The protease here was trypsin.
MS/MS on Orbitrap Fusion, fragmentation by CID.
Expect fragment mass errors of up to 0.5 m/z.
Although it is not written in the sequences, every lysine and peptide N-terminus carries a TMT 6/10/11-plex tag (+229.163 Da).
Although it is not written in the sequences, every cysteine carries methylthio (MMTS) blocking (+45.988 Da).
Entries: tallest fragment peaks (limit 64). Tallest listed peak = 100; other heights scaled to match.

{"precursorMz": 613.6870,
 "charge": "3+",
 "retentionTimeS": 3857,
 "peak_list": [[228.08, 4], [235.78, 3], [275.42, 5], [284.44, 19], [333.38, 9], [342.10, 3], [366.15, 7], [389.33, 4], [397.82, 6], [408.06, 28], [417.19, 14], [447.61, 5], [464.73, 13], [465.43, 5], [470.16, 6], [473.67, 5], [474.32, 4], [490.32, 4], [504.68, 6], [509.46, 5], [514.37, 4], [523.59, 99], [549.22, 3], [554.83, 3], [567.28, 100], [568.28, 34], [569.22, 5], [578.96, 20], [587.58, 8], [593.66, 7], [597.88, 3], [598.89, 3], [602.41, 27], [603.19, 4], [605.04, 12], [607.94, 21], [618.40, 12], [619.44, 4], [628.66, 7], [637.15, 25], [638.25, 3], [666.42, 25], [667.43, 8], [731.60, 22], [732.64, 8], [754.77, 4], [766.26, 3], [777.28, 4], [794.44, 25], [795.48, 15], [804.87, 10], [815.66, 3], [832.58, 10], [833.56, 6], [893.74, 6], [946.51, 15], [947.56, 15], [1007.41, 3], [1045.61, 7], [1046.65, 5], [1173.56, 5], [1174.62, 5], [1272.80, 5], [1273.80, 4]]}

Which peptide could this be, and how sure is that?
{"FLQITNVQVPHTGR": "confident, 99%"}

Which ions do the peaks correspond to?
y4^2 235.78
y5^2 284.44
y7^2 397.82
y11^3 408.06
b2 490.32
b7-18^2 514.37
b7^2 523.59
y10^2 554.83
y5 567.28
y5+i 568.28
b8^2 587.58
y11-18^2 602.41
precursor-18^3 607.94
b3 618.40
b3+i 619.44
b9^2 637.15
y6 666.42
y6+i 667.43
b4 731.60
b4+i 732.64
y7 794.44
y7+i 795.48
b12^2 804.87
b5 832.58
b5+i 833.56
b6 946.51
b7 1045.61
b7+i 1046.65
b9 1272.80
b9+i 1273.80

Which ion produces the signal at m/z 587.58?
m/z 587.58: b8^2, the first 8 residues (FLQITNVQ), charge 2+.

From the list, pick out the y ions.
y4, y5, y6, y7, y10 and y11.

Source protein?
Hemicentin-1 (HMCN1, Q96RW7), residues 2534 to 2547.

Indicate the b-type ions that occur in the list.
b2, b3, b4, b5, b6, b7, b8, b9 and b12.